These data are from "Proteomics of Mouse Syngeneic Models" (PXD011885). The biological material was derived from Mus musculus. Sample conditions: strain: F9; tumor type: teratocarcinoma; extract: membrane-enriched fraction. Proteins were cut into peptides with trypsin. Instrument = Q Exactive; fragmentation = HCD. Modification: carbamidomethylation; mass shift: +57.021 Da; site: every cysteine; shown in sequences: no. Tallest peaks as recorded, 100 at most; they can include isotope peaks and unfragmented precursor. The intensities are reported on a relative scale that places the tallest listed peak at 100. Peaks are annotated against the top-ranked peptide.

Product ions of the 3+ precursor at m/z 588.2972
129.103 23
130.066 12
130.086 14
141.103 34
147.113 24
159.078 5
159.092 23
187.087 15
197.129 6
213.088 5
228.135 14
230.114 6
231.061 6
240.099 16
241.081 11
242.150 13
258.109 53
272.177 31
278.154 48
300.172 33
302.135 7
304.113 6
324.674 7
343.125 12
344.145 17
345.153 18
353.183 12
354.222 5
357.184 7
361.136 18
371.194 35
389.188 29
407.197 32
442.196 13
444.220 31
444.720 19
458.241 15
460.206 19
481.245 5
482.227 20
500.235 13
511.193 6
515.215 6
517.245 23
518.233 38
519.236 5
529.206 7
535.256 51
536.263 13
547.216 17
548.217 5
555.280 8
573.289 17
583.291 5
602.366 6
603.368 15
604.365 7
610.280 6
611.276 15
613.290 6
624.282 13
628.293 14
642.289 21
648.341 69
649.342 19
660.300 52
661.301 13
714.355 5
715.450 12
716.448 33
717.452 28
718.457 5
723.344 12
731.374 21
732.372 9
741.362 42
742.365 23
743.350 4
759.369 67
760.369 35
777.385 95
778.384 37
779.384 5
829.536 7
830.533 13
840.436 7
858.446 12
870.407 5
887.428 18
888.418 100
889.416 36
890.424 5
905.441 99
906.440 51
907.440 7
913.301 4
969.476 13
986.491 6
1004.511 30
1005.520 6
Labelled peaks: 147.113 y1 +K, 278.154 y2 +M, 407.197 y3 +E, 535.256 y4 +Q, 648.341 y5 +I, 324.674 y5^2+, 777.385 y6 +E, 905.441 y7 +Q, 1004.511 y8 +V, 300.172 b2 +LW, 458.241 b4 +GT, 660.300 b6 +SD, 759.369 b7 +V, 858.446 b8 +V, 986.491 b9 +Q, 129.103 y1-H2O, 130.086 y1-NH3, 389.188 y3-H2O, 517.245 y4-H2O, 518.233 y4-NH3, 887.428 y7-H2O, 888.418 y7-NH3, 444.220 y7-H2O^2+, 642.289 b6-H2O, 741.362 b7-H2O, 840.436 b8-H2O, 969.476 b9-NH3, 272.177 a2, 731.374 a7, 159.078 int. GT, 228.135 int. VQ, 230.114 int. QE-CO, 240.099 int. QE-H2O, 242.150 int. IQ, 258.109 int. QE, 302.135 int. SDV, 304.113 int. TSD, 353.183 int. QEI-H2O, 361.136 int. GTSD, 371.194 int. QEI, 500.235 int. EIQE, 159.092 Imm-W, 444.720 y7-H2O^2+ 13C, 519.236 y4-NH3 13C, 536.263 y4 13C, 649.342 y5 13C, 661.301 b6 13C, 732.372 a7 13C, 742.365 b7-H2O 13C, 760.369 b7 13C, 778.384 y6 13C, 779.384 y6 13C2, 889.416 y7-NH3 13C, 890.424 y7-NH3 13C2, 906.440 y7 13C, 907.440 y7 13C2, 1005.520 y8 13C
Best hit: LWGTSDVVQEIQEMK
How sure: 0.99
Modified residues: none
Chemical formula: C77H123N19O26S
Theoretical neutral mass: 1761.8607 Da
Precursor error: +5.1 ppm
Matched intensity: 76%
Bond coverage: 11 of 14
Protein match: Solute carrier family 2, facilitated glucose transporter member 3 (Slc2a3, P32037)
Residues: 229-243
Organism: Mus musculus
Observed mass: 1761.870 Da